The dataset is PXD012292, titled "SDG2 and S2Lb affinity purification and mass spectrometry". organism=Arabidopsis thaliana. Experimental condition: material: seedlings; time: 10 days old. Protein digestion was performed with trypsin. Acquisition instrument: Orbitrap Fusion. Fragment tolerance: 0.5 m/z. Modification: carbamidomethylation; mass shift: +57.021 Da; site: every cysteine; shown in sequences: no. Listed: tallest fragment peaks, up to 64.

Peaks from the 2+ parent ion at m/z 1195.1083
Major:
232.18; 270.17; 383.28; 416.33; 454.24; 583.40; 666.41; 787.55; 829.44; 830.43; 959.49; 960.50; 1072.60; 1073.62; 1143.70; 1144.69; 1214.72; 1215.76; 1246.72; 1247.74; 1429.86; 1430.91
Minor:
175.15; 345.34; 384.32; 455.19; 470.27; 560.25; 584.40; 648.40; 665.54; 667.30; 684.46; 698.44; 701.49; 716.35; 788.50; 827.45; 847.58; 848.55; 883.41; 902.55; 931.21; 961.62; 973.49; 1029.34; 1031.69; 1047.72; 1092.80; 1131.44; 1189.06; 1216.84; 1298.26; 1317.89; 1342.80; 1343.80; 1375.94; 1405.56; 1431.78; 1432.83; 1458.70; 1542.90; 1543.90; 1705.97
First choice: [+42.0106]-VQLAETYLSQAALGDANADAIGR
Probability: 85%
PTMs: acetylation on the N-terminus
Calculated monoisotopic mass: 2388.1921 Da
Share of listed intensity explained: 71%
Measured neutral mass: 2388.202 Da
Stretches of unproven order: V1-Q2, N17-D19
Peak identities:
175.15	y1
232.18	y2
345.34	y3
416.33	y4
716.35	y7
787.55	y8
902.55	y9
959.49	y10
1072.60	y11
1143.70	y12
1214.72	y13
1342.80	y14
1429.86	y15
1542.90	y16
1705.97	y17
270.17	b2
383.28	b3
454.24	b4
583.40	b5
684.46	b6
847.58	b7
1047.72	b9
1246.72	b11
1317.89	b12
698.44	y7-18
666.41	b6-18
829.44	b7-18
455.19	b4 isotope
667.30	b6-18 isotope
788.50	y8 isotope
830.43	b7-18 isotope
848.55	b7 isotope
1073.62	y11 isotope
1144.69	y12 isotope
1215.76	y13 isotope
1247.74	b11 isotope
1343.80	y14 isotope